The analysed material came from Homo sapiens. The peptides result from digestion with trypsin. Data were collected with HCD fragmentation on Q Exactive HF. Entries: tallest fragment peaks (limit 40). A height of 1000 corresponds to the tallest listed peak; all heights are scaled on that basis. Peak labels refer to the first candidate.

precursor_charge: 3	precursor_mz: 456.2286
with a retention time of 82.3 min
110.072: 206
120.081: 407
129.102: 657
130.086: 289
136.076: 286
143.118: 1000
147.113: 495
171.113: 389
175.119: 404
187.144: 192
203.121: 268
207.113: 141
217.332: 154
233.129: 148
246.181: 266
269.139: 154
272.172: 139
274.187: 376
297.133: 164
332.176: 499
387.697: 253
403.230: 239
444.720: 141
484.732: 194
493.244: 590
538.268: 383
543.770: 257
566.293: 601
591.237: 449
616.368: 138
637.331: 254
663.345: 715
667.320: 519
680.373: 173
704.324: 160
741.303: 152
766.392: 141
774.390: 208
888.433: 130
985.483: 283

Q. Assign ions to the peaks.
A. imm. Y = 136.076 | y1 = 175.119 | y2 = 274.187 | y5++ = 332.176 | y3 = 403.230 | y4 = 566.293 | y5 = 663.345 | b6 = 704.324

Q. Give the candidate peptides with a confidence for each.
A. {"KMSEDLPYEVR": "99%"}

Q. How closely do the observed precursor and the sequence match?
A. The deviation from the calculated m/z of 456.2272 is +3.0 ppm.

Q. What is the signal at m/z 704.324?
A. Peak m/z 704.324 -> b6: the first 6 residues (KMSEDL), charge 1+.

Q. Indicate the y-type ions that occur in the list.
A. y1, y2, y3, y4 and y5.

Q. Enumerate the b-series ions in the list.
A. b6.